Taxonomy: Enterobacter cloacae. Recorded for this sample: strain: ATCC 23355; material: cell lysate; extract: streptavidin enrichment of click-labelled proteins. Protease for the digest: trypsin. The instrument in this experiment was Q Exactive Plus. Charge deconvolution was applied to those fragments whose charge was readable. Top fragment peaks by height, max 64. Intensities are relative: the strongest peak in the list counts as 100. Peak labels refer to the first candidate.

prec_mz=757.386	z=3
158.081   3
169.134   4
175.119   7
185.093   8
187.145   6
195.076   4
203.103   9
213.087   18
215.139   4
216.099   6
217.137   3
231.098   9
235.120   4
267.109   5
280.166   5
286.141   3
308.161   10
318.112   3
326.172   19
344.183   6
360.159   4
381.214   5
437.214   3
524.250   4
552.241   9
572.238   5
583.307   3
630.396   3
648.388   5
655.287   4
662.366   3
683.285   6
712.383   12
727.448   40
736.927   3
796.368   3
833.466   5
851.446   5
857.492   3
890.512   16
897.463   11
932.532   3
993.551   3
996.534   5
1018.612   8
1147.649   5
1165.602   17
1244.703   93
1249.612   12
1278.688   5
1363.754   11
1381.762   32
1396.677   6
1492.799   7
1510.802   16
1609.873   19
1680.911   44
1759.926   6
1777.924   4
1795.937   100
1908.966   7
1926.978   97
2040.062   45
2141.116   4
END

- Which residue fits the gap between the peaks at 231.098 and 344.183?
  A gap of 113.085 fits leucine or isoleucine (L/I), residue mass 113.084.

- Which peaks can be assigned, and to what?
  - 1795.937: y15
- 1926.978: y16
- 1244.703: y10
- 2040.062: y17
- 1680.911: y14
- 727.448: y6
- 1381.762: y11
- 326.172: b3-H2O
- 1609.873: y13
- 213.087: b2-H2O
- 890.512: y7
- 1510.802: y12
- 1363.754: y11-H2O
- 231.098: b2
- 203.103: a2
- 1018.612: y8
- 175.119: y1
- 1908.966: y16-H2O
- 1492.799: y12-H2O
- 187.145: TL-CO internal
- 344.183: b3
- 1147.649: y9
- 267.109: EH internal
- 572.238: b5-H2O
- 235.120: HP internal
- 2141.116: y18
- 360.159: LMD internal
- 1777.924: y15-H2O
- 215.139: TL internal
- 630.396: y5
- 286.141: DAV internal
- 437.214: AVEH internal
- 318.112: MDA internal

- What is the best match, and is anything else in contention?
  ETLMDAVEHPEKYPQLTIR
P(correct): 0.99

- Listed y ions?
  y1, y5, y6, y7, y8, y9, y10, y11, y12, y13, y14, y15, y16, y17 and y18.

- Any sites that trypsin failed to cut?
  After K12; 1 in total.

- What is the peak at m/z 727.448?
  That peak, m/z 727.448, is y6: the last 6 residues (PQLTIR), charge 1+.